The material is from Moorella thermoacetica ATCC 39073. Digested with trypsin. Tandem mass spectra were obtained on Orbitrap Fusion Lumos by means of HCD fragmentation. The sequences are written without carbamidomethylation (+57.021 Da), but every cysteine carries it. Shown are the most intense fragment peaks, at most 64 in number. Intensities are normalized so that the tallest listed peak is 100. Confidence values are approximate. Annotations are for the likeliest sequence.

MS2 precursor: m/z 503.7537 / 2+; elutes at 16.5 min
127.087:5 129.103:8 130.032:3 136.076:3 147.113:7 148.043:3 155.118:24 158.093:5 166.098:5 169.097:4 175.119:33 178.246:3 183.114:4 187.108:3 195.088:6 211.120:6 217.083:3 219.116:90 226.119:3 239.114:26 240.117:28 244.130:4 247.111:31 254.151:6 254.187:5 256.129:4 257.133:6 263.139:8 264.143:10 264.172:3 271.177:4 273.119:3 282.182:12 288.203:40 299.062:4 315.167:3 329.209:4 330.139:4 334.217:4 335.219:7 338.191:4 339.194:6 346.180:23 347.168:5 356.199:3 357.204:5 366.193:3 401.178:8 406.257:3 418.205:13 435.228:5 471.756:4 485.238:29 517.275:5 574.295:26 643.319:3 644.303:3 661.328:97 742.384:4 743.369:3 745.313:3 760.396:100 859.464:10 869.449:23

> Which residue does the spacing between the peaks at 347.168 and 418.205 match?
The residue mass of alanine (A) is 71.037, which matches the gap of 71.037.

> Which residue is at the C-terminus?
R (arginine).

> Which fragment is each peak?
175.119 is y1, 347.168 is y3, 418.205 is y4, 517.275 is y5, 574.295 is y6, 661.328 is y7, 760.396 is y8, 859.464 is y9, 247.111 is b2, 346.180 is b3, 158.093 is y1-NH3, 273.119 is y2-NH3, 330.139 is y3-NH3, 401.178 is y4-NH3, 643.319 is y7-H2O, 644.303 is y7-NH3, 742.384 is y8-H2O, 743.369 is y8-NH3, 183.114 is b2-CH4SO, 282.182 is b3-CH4SO, 219.116 is a2, 471.756 is parent-CH4SO^2+, 169.097 is internal VS-H2O, 187.108 is internal VS, 226.119 is internal VSG-H2O, 244.130 is internal VSG, 315.167 is internal SGVA

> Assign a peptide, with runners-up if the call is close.
M[+15.9949]VVSGVAGDR (99%)

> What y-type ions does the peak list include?
y1, y3, y4, y5, y6, y7, y8 and y9.

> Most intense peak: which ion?
The signal at m/z 760.396 is annotated y8: the last 8 residues (VSGVAGDR), charge 1+.

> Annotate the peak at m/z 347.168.
Peak m/z 347.168 -> y3: the last 3 residues (GDR), charge 1+.

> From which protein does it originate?
Aspartokinase (Moth_1304, Q2RIX2), residues 250 to 259; it is shared, with other genes numbering 1.